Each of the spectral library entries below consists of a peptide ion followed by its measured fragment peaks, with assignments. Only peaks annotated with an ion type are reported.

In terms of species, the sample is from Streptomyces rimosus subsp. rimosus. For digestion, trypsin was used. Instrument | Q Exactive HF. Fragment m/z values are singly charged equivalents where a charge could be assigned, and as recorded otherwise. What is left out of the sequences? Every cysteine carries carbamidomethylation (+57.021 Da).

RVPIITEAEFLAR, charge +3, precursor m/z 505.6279
112.086	5	immonium R-NH3
120.081	100	immonium F
158.092	5	y1-NH3+
175.119	36	y1+
246.155	4	y2+
438.315	4	a4+
466.313	16	b4+
551.397	4	a5+
579.390	10	b5+
635.342	5	y5+
706.388	9	y6+
835.416	5	y7+
1009.554	53	b9+
P(correct): 99%

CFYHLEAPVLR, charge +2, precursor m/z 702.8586
110.072	100	immonium H
112.088	6	immonium R-NH3
120.081	31	immonium F
133.043	13	a1+
136.076	25	immonium Y
158.092	8	y1-NH3+
175.120	65	y1+
185.165	17	int(VL-CO)
213.160	15	int(VL)
223.156	9	int(HL-CO)
251.151	16	int(HL)
271.174	9	y2-NH3+
273.137	8	int(YH-CO)
280.112	52	a2+
301.130	11	int(YH)
308.107	41	b2+
471.171	16	b3+
484.325	18	y4+
555.363	38	y5+
580.236	16	a4+
608.230	15	b4+
684.408	57	y6+
721.311	9	b5+
797.491	85	y7+
850.356	8	b6+
934.553	89	y8+
1097.613	43	y9+
P(correct): 99%

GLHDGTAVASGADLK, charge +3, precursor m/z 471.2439
110.072	34	immonium H
129.103	100	y1-H2O+
130.087	16	y1-NH3+
143.118	12	a2+
147.113	40	y1+
171.113	10	b2+
216.098	18	int(ASG)
242.187	8	y2-H2O+
244.093	17	int(GAD)
260.197	58	y2+
308.172	10	b3+
331.125	24	int(SGAD)
375.227	10	y3+
503.284	36	y5+
519.258	13	b12++
563.258	16	b6-H2O+
581.267	19	b6+
590.315	61	y6+
624.312	16	a7+
634.296	51	b7-H2O+
643.341	13	y7-H2O+
652.307	73	b7+
661.353	60	y7+
751.373	19	b8+
P(correct): 99%